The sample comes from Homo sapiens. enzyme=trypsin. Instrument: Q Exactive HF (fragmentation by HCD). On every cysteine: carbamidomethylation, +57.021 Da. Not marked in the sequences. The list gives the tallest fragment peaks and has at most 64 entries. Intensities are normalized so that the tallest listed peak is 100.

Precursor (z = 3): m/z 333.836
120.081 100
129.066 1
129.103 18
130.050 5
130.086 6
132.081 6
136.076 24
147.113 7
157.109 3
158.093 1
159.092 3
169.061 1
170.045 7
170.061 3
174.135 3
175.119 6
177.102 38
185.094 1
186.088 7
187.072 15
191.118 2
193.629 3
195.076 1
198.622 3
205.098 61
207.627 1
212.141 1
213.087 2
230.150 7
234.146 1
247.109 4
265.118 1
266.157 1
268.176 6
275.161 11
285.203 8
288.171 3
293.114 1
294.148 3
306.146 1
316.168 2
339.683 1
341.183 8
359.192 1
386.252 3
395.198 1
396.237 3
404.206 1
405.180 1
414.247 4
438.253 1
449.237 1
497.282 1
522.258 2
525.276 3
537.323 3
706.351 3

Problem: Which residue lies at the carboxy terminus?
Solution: Lysine [K].

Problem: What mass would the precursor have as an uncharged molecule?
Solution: Subtract 1.00728 from the m/z and multiply the result by 3: 998.486 Da.

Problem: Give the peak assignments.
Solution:
y1-18	129.103
y1-17	130.086
Imm-Y	136.076
y1	147.113
b3-18(2+)	198.622
b3(2+)	207.627
y2-64	230.150
b2-17	268.176
b2	285.203
y2	294.148
y3-64	359.192
a3	386.252
b3-18	396.237
y3-18	405.180
b3	414.247
y4-64	522.258
b5	706.351

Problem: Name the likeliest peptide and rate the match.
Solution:
#1 RKEYEM(+15.99)K (0.98)

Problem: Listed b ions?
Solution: b2, b3 and b5.

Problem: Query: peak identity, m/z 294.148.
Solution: The identity of the m/z 294.148 peak is y2: the last 2 residues (MK), charge 1+.